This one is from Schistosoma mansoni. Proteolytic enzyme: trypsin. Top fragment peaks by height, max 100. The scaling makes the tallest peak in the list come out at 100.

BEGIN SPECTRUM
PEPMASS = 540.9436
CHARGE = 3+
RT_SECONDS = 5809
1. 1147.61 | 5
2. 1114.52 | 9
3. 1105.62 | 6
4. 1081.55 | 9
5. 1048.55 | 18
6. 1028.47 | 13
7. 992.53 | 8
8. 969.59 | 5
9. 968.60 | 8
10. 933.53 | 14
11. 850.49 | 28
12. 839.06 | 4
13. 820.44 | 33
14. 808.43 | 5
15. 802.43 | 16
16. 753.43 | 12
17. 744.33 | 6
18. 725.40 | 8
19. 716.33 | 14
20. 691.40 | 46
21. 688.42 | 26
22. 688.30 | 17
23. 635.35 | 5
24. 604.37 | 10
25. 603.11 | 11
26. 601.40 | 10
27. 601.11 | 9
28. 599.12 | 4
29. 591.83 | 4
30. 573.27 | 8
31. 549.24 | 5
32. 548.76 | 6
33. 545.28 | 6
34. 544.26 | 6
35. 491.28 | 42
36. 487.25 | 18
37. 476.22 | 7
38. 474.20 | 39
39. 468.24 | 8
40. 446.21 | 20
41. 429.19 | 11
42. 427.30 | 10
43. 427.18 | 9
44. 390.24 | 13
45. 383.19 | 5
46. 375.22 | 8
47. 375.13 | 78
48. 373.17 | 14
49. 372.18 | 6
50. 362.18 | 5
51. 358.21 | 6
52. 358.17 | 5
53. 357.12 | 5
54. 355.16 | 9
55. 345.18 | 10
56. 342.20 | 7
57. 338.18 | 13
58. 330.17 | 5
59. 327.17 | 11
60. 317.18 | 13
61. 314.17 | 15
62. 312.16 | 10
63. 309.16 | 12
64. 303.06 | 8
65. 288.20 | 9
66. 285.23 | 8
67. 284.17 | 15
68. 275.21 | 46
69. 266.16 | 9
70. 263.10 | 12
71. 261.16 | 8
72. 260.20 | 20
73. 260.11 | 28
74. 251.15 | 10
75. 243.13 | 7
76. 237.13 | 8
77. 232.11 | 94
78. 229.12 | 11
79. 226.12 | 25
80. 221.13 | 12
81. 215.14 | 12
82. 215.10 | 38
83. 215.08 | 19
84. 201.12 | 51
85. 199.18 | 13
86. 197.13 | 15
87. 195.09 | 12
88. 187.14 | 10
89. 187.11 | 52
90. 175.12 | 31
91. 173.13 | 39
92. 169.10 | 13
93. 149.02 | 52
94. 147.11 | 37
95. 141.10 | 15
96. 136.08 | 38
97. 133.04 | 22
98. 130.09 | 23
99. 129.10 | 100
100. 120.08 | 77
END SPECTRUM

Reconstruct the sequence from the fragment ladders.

The uncharged mass of the precursor at m/z 540.9436 (3+) is 1619.809 Da.

With water plus a proton (19.018) as the starting point, the y ladder from the C-terminus reads:
y1 147.11: +128.09 = K
y2 275.21: +128.10 = K
y3 390.24: +115.03 = D
y4 491.28: +101.04 = T
y5 604.37: +113.09 = L/I
y6 691.40: +87.03 = S
y7 820.44: +129.04 = E
y8 933.53: +113.09 = L/I
y9 1048.55: +115.02 = D
y10 1147.61: +99.06 = V
From the end of the y ladder to the whole peptide (MH+): 473.21 = a gap (residues unknown)

The b-ion series, read from the N-terminus, with a start of 1.007 (one proton):
b2 260.11: +259.10 = a mass that would fit C(+57.02) + V, or M + Q
b3 375.13: +115.02 = D
b4 474.20: +99.07 = V
b5 573.27: +99.07 = V
b6 688.30: +115.03 = D

Result: <gap 259.10>DVVDLESLTDKK, incomplete where a mass is shown. L is written for L/I.

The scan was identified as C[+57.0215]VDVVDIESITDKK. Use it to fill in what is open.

259.10: C[+57.0215]V, 259.099 by calculation
Peptide mass: 1619.808 Da (calculated).

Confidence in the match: 99%
Fragment assignments:
ion	m/z
y1-H2O	129.10
y1-NH3	130.09
a1	133.04
y1	147.11
y3-NH3 2+	187.11
a2	232.11
y4-H2O 2+	237.13
b2	260.11
y2	275.21
int IES-H2O	312.16
int VDV	314.17
int TDK-H2O	327.17
int IES	330.17
int TDK	345.18
b3-H2O	357.12
b3	375.13
y3	390.24
a4	446.21
b4	474.20
y4	491.28
a5	545.28
b5	573.27
y5	604.37
b6	688.30
y6	691.40
y7-H2O	802.43
y7	820.44
y8	933.53
y9	1048.55
y10	1147.61